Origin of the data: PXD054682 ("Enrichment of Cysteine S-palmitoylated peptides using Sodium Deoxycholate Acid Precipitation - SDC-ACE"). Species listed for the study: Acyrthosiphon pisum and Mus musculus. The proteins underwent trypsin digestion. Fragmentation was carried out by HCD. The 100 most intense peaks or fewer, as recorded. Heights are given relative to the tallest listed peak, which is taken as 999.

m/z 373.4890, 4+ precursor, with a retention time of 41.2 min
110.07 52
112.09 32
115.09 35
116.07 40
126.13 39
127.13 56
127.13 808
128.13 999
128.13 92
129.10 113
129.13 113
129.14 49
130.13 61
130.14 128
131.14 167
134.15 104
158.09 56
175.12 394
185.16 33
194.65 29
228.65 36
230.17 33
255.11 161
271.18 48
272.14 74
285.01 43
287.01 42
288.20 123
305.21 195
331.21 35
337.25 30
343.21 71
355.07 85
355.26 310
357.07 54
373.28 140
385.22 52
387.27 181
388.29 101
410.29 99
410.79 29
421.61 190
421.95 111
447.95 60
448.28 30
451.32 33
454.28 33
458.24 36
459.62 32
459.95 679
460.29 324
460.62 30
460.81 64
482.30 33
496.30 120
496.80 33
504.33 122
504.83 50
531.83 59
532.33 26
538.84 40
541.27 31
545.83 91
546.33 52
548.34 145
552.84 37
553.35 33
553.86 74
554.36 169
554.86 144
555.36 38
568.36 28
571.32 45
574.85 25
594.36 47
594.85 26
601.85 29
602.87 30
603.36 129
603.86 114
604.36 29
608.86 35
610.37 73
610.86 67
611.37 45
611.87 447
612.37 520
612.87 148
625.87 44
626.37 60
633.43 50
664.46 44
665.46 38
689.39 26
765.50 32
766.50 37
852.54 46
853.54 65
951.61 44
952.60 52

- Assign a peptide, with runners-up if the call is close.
  IDRVSTK[TMTpro]VIR
Probability correct: 99%

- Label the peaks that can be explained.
  Imm-R-NH3 at 112.09, reporter ion at 126.13, reporter ion at 127.13, reporter ion at 127.13, reporter ion at 128.13, reporter ion at 128.13, reporter ion at 129.13, reporter ion at 129.14, reporter ion at 130.13, reporter ion at 130.14, reporter ion at 131.14, reporter ion at 134.15, y1-NH3+ at 158.09, y1+ at 175.12, y2-NH3+ at 271.18, y2+ at 288.20, cleaved tag at 305.21, int. RVS at 343.21, b3+ at 385.22, y3+ at 387.27, y4++ at 410.29, y4++ iso1 at 410.79, y8+++ at 421.61, y8+++ iso1 at 421.95, int. DRVS at 458.24, y9+++ at 459.95, y9+++ iso1 at 460.29, y9+++ iso2 at 460.62, y5++ at 460.81, y6++ at 504.33, y6++ iso1 at 504.83, b7++ at 552.84, y7++ at 553.86, b5+ at 571.32, int. TK[TMTpro]V at 633.43

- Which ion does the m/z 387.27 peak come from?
  mz=387.27; ion=y3+; description=the last 3 residues (VIR), charge 1+

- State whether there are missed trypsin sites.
  Yes, 2: after R3 and K7.